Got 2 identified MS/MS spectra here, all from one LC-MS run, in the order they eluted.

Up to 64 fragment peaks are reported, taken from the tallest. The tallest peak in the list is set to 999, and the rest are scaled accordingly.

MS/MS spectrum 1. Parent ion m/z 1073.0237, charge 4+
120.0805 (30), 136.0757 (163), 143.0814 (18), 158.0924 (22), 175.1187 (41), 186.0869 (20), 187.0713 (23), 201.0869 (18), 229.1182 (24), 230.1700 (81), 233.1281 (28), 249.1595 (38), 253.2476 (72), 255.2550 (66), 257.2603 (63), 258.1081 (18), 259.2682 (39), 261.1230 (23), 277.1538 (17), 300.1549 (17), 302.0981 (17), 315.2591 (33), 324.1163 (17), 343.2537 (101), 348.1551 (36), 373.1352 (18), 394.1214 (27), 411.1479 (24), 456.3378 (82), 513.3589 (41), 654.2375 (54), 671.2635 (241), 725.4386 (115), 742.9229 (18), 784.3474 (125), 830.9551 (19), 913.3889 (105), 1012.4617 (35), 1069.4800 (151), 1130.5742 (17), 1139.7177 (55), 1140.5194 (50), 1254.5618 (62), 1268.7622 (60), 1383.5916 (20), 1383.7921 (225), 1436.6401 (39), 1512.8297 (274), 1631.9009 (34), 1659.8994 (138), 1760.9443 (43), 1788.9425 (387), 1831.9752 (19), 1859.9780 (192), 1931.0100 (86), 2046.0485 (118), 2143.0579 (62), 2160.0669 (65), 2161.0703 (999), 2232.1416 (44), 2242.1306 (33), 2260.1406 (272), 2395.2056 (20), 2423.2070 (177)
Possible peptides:
- [+229.1629]-LIGPDGK[+229.1629]EDEFEAADDVYILDAAENAGVELPYSC[+45.9877]R | strong
Source protein: Ferredoxin (KIW84_074410, A0A9D4VU09); Observed mass: 4288.066 Da
Peaks accounted for: 120.08 -> imm F | 136.08 -> imm Y | 143.08 -> int. AA | 158.09 -> y1-NH3 | 175.12 -> y1 | 186.09 -> int. NA | 187.07 -> int. AD | 201.09 -> int. EA | 229.12 -> int. LD | 230.17 -> tag ion | 233.13 -> int. PY-CO | 249.16 -> int. YI-CO | 258.11 -> int. AAD | 261.12 -> int. PY | 277.15 -> int. YI | 300.15 -> int. LDA | 302.10 -> int. ADD | 315.26 -> a1 | 324.12 -> y2 | 343.25 -> b1 | 348.16 -> int. FEA | 373.14 -> int. AADD | 394.12 -> y3-NH3 | 411.15 -> y3 | 456.34 -> b2 | 513.36 -> b3 | 654.24 -> y5-NH3 | 671.26 -> y5 | 725.44 -> b5 | 784.35 -> y6 | 913.39 -> y7 | 1012.46 -> y8 | 1069.48 -> y9 | 1130.57 -> b17++ | 1139.72 -> b7 | 1140.52 -> y10 | 1254.56 -> y11 | 1268.76 -> b8 | 1383.59 -> y12 | 1383.79 -> b9 | 1436.64 -> y13-H2O | 1512.83 -> b10 | 1631.90 -> a11 | 1659.90 -> b11 | 1760.94 -> a12 | 1788.94 -> b12 | 1831.98 -> a13 | 1859.98 -> b13 | 1931.01 -> b14 | 2046.05 -> b15 | 2143.06 -> b16-H2O | 2161.07 -> b16 | 2232.14 -> a17 | 2242.13 -> b17-H2O | 2260.14 -> b17 | 2395.21 -> a18 | 2423.21 -> b18

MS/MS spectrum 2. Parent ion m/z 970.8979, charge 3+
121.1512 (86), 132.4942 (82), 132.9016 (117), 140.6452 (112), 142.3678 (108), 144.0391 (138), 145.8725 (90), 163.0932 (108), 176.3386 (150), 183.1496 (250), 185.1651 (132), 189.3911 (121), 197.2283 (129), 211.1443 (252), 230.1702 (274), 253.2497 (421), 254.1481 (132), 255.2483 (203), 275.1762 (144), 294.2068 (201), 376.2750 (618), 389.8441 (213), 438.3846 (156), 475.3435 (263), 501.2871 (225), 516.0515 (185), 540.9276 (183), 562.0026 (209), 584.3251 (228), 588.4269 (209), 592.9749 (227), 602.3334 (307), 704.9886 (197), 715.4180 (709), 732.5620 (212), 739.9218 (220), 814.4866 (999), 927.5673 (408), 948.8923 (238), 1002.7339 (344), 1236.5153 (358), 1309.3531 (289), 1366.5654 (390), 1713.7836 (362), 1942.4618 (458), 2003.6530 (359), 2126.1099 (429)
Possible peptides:
- (+229.16)-AAETIVLVIDEEGVDPLISELVK(+229.16) | strong
Mods: a TMT 6/10/11-plex tag on the N-terminus and a TMT 6/10/11-plex tag on K23; Monoisotopic mass: 2909.6619 Da; Backbone bonds with an ion: 8 of 22; Source protein: TOG domain-containing protein (KIW84_030259, A0A9D5AZ25); Observed mass: 2909.672 Da; Order not shown by the fragments: A1-E3, V8-E20
Peaks accounted for: 230.17 -> tag ion | 376.28 -> y1 | 475.34 -> y2 | 501.29 -> b3 | 584.33 -> b4-H2O | 588.43 -> y3 | 602.33 -> b4 | 715.42 -> b5 | 814.49 -> b6 | 927.57 -> b7

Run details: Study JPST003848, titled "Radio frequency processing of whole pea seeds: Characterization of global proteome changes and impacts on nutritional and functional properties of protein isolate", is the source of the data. Sample: Lathyrus oleraceus subsp. oleraceus. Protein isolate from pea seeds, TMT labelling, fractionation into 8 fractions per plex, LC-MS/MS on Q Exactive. Sample conditions: material: seed protein isolate. Enzyme: trypsin. The measurements were made on Q Exactive.